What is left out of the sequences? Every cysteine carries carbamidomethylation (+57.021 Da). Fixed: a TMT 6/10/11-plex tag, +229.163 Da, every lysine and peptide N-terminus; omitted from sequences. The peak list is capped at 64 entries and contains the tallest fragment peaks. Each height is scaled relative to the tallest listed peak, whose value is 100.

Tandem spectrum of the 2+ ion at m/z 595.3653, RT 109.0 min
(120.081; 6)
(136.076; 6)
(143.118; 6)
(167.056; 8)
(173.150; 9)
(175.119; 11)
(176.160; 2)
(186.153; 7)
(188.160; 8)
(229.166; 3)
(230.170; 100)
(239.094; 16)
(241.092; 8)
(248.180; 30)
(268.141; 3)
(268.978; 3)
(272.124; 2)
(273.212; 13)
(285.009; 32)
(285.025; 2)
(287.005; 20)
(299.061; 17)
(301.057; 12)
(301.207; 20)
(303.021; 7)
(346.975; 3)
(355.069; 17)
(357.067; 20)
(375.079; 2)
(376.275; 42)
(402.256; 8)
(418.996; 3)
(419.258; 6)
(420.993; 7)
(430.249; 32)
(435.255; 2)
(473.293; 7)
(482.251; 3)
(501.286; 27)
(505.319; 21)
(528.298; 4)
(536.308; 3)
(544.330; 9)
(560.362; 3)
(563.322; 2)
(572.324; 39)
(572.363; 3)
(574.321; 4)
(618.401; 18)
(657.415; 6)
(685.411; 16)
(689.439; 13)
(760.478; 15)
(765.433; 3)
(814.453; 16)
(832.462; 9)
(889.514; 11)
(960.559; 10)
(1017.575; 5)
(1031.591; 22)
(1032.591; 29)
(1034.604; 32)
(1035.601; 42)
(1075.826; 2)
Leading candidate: AEAALEK
ID confidence: confident
Elemental formula: C47[13C]8H94N10[15N]2O16
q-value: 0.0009
Measured neutral mass: 1188.716 Da
Fragment ions:
(120.081; 6) unknown
(136.076; 6) unknown
(143.118; 6) unknown
(167.056; 8) unknown
(173.150; 9) unknown
(175.119; 11) unknown
(176.160; 2) unknown
(186.153; 7) unknown
(188.160; 8) unknown
(229.166; 3) unknown
(230.170; 100) intact tag
(239.094; 16) unknown
(241.092; 8) unknown
(248.180; 30) unknown
(268.141; 3) unknown
(268.978; 3) unknown
(272.124; 2) int(EAA)
(273.212; 13) a1
(285.009; 32) unknown
(285.025; 2) unknown
(287.005; 20) unknown
(299.061; 17) unknown
(301.057; 12) unknown
(301.207; 20) b1
(303.021; 7) unknown
(346.975; 3) unknown
(355.069; 17) unknown
(357.067; 20) unknown
(375.079; 2) unknown
(376.275; 42) y1
(402.256; 8) a2
(418.996; 3) unknown
(419.258; 6) unknown
(420.993; 7) unknown
(430.249; 32) b2
(435.255; 2) unknown
(473.293; 7) a3
(482.251; 3) unknown
(501.286; 27) b3
(505.319; 21) y2
(528.298; 4) unknown
(536.308; 3) unknown
(544.330; 9) a4
(560.362; 3) unknown
(563.322; 2) unknown
(572.324; 39) b4
(572.363; 3) unknown
(574.321; 4) unknown
(618.401; 18) y3
(657.415; 6) a5
(685.411; 16) b5
(689.439; 13) y4
(760.478; 15) y5
(765.433; 3) unknown
(814.453; 16) b6
(832.462; 9) unknown
(889.514; 11) y6
(960.559; 10) unknown
(1017.575; 5) unknown
(1031.591; 22) unknown
(1032.591; 29) unknown
(1034.604; 32) unknown
(1035.601; 42) unknown
(1075.826; 2) unknown

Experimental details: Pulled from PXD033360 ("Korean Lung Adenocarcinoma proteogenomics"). Taxonomy: Homo sapiens. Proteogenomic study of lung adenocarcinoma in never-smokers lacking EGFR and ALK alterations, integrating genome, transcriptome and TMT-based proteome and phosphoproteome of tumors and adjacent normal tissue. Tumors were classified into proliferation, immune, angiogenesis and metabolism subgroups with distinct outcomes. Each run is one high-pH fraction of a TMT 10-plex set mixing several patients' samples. Sample conditions: material: lung tissue; clinical group: never-smoker lung adenocarcinoma without EGFR or ALK alteration; extract: tryptic peptides, high-pH reversed-phase fraction, global proteome; fraction: 8. Digest: trypsin. Fragmentation by HCD; spectra measured on Q Exactive.